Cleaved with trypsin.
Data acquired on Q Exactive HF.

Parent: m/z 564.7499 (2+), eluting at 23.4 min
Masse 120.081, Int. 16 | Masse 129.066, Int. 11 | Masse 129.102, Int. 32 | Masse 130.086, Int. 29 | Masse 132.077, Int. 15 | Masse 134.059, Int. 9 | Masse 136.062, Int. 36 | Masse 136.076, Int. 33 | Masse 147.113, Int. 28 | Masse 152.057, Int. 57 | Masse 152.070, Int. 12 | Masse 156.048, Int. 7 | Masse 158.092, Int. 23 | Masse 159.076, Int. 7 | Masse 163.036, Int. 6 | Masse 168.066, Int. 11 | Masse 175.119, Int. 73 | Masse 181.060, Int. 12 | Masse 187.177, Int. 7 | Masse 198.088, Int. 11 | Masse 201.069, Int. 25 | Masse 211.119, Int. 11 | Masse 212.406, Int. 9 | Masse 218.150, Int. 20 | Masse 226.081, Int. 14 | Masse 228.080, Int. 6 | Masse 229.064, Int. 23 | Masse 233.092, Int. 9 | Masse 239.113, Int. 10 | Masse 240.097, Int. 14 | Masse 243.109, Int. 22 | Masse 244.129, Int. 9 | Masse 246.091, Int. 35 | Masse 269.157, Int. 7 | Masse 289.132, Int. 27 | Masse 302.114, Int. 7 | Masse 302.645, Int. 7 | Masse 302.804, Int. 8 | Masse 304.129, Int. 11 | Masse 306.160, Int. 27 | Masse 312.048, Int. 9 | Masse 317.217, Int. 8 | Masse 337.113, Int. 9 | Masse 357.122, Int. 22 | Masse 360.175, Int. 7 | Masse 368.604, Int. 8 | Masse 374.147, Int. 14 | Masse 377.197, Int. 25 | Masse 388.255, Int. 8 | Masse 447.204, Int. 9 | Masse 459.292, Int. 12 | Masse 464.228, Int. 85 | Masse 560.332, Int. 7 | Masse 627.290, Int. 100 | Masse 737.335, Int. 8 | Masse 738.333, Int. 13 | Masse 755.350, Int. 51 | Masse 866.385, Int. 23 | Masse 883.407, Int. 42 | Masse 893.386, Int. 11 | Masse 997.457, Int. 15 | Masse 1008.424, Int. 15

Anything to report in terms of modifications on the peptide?
No reportable modification.

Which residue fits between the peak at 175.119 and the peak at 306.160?
With a residue mass of 131.040, methionine (M) matches the gap of 131.041.

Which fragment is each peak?
175.119 = y1 +R, 306.160 = y2 +M, 377.197 = y3 +A, 464.228 = y4 +S, 627.290 = y5 +Y, 755.350 = y6 +Q, 883.407 = y7 +Q, 997.457 = y8 +N, 246.091 = b2 +MN, 374.147 = b3 +Q, 158.092 = y1-NH3, 289.132 = y2-NH3, 447.204 = y4-NH3, 737.335 = y6-H2O, 866.385 = y7-NH3, 228.080 = b2-H2O, 229.064 = b2-NH3, 357.122 = b3-NH3, 159.076 = internal-SA, 243.109 = internal-NQ, 136.076 = imm(Y)

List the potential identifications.
- MNQQYSAMR	0.99

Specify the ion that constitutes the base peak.
At m/z 627.290 the ion is y5, which denotes the last 5 residues (YSAMR), charge 1+.

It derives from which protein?
Phosphoenolpyruvate carboxylase (ppc, B4F183, Proteus mirabilis), residues 1 to 9.

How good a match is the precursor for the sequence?
Calculated m/z: 564.7499; error: 0.0 ppm.

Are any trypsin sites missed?
Missed sites: 0.